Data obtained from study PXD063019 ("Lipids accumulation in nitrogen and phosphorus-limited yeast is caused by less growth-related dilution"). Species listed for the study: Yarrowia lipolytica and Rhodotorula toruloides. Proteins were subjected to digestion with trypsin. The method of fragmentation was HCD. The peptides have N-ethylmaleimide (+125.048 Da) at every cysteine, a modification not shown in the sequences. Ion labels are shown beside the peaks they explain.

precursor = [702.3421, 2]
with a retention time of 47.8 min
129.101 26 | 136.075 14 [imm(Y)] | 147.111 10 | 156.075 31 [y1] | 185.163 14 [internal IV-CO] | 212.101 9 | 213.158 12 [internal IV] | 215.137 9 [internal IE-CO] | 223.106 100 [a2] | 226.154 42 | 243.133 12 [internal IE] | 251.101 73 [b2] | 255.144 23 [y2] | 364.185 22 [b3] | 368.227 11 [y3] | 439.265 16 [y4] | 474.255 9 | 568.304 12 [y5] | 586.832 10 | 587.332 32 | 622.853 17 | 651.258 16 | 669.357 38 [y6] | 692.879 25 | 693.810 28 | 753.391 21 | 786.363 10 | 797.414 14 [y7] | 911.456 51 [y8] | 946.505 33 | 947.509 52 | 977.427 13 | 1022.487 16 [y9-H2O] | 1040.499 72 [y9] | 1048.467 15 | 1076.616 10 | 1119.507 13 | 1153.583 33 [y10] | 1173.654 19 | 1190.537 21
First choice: SYIENQTEAIVH
Probability correct: 0.99
Calculated monoisotopic mass: 1402.6729 Da
Mass error: -2.3 ppm
Bonds covered: 10 of 11
Precursor neutral mass: 1402.670 Da
Residues whose order the peaks leave open: S1-Y2